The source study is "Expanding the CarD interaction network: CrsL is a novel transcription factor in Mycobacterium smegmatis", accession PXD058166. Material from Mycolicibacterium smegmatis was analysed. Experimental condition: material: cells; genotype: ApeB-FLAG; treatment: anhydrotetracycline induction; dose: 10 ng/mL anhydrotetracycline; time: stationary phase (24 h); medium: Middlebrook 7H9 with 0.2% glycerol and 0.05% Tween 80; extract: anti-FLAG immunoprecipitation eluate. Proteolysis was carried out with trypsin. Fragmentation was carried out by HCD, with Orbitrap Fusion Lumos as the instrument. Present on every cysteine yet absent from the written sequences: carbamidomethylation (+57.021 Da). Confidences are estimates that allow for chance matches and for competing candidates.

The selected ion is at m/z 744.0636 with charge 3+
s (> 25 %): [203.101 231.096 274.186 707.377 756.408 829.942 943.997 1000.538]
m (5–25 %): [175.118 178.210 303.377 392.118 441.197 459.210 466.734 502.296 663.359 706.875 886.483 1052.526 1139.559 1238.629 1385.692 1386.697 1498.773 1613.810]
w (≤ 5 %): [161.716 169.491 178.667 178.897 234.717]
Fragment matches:
m/z 175.118: y1
m/z 203.101: a2
m/z 231.096: b2
m/z 274.186: y2
m/z 441.197: b4-H2O
m/z 459.210: b4
m/z 502.296: y4
m/z 663.359: y12++
m/z 706.875: y13++
m/z 707.377: y13++ isotope
m/z 756.408: y14++
m/z 829.942: y15++
m/z 886.483: y16++
m/z 943.997: y17++
m/z 1000.538: y18++
Proposed sequence: TELDLFVSPLGRVEGDLDVR (0.99)
Modified residues: none; Calculated monoisotopic mass: 2229.1641 Da; Precursor mass error: +2.2 ppm; Matched intensity: 78%; Protein match: Hydrogenase-2, large subunit (hybC, A0QUM7); Organism: Mycolicibacterium smegmatis; Neutral mass: 2229.169 Da; Order taken from the database: T1-E2, P9-D16, L17-D18